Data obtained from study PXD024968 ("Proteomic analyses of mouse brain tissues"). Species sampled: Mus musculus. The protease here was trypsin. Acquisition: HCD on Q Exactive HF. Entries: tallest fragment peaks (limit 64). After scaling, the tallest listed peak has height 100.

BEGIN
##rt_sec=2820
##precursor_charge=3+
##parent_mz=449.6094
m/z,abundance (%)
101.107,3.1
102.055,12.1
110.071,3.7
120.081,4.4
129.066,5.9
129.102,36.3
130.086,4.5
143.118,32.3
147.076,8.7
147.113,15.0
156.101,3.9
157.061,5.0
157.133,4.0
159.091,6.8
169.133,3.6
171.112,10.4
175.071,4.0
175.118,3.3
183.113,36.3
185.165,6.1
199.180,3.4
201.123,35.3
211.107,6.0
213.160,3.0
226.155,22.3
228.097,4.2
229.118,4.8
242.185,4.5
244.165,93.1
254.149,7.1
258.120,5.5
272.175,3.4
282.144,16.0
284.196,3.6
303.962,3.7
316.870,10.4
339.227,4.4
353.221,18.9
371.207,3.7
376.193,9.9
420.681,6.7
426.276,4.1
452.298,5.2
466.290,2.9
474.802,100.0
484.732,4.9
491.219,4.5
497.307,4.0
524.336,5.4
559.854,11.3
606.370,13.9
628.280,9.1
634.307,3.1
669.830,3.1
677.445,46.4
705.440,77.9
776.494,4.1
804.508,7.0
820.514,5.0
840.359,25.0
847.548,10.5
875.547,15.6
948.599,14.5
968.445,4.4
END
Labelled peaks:
immonium K 101.11
a1 102.06
y1-H2O 129.10
y1-NH3 130.09
y1 147.11
a2 201.12
b2-H2O 211.11
y2-H2O 226.16
b2 229.12
y2 244.17
VPG internal 254.15
b3-H2O 282.14
y8^2 426.28
VPVR internal 452.30
y9-NH3^2 466.29
y9^2 474.80
y5 497.31
y10^2 524.34
y11^2 559.85
PVRVPG internal 606.37
y9 948.60
Call: EVAVPVRVPGVPK
Confidence: 99%
PTMs: none
Formula: C62H107N17O16
Calculated monoisotopic mass: 1345.8082 Da
Share of listed intensity explained: 48%
Bonds covered: 7 of 12
Source protein: Titin (Ttn, A2ASS6)
Location: 10762-10774
Neutral mass: 1345.806 Da
Residues whose order the peaks leave open: E1-V2, V6-V8, P9-V11